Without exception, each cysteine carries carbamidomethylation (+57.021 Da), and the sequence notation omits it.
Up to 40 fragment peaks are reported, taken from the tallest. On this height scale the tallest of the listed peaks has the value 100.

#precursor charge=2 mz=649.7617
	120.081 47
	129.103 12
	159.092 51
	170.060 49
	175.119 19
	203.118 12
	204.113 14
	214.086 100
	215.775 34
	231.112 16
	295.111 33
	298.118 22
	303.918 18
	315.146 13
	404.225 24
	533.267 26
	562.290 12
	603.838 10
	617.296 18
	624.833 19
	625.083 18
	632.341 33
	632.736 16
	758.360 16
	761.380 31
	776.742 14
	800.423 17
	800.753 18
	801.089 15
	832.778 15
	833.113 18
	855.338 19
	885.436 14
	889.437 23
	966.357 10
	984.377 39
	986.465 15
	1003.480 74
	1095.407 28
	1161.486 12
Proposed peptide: WQETCCDATK (60%)
Peak identities: 129.103 [y1-H2O], 159.092 [W immonium], 298.118 [b2-NH3], 315.146 [b2], 855.338 [y7], 966.357 [y8-H2O], 984.377 [y8], 1095.407 [y9-NH3]
Probable co-eluting peptide: FM(+15.99)NQEVETQR, 2+, precursor 649.30. Ions: 175.119 [y1], 295.111 [b2], 404.225 [y3], 533.267 [y4], 632.341 [y5], 761.380 [y6], 889.437 [y7], 1003.480 [y8]

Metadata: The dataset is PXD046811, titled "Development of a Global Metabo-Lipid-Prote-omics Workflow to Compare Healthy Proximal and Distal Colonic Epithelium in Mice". The specimen is from Mus musculus. Proteins were subjected to digestion with trypsin. Instrument used: Q Exactive HF-X. Fragmentation used: HCD.